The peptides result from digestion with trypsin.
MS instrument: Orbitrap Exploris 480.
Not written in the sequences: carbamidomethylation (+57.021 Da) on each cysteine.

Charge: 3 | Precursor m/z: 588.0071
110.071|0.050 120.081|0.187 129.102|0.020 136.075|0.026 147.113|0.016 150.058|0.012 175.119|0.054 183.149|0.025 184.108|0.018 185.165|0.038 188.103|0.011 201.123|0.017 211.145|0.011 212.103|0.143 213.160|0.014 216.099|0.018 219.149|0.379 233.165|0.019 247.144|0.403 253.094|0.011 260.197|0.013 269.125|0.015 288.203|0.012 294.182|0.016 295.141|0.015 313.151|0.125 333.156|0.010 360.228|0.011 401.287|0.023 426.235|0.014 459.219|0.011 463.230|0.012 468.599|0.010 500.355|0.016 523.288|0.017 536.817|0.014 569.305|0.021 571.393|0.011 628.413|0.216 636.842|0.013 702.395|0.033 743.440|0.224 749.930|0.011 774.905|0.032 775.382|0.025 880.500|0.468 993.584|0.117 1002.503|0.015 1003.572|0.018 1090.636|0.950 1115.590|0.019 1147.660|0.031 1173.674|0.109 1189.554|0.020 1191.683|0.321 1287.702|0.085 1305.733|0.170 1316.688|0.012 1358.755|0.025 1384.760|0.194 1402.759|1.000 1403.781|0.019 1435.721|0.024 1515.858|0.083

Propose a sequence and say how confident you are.
VFIPNTPLHDGAVIIR, probability 0.99

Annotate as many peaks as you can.
110.071 imm(H); 120.081 imm(F); 175.119 y1; 183.149 internal IP-28; 184.108 internal PN-28; 185.165 internal VI-28; 188.103 internal NT-28; 211.145 internal IP; 212.103 internal PN; 213.160 internal VI; 216.099 internal NT; 219.149 a2; 247.144 b2; 253.094 internal HD; 288.203 y2; 295.141 internal PNT-18; 313.151 internal PNT; 360.228 b3; 401.287 y3; 426.235 internal IPNT; 463.230 internal PLHD; 500.355 y4; 523.288 internal PNTPL; 536.817 y10-18^2+; 571.393 y5; 628.413 y6; 743.440 y7; 880.500 y8; 993.584 y9; 1090.636 y10; 1173.674 y11-18; 1191.683 y11; 1305.733 y12; 1384.760 y13-18; 1515.858 y14

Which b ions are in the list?
b2 and b3.

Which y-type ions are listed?
y1, y2, y3, y4, y5, y6, y7, y8, y9, y10, y11, y12 and y14.

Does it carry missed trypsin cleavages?
None present.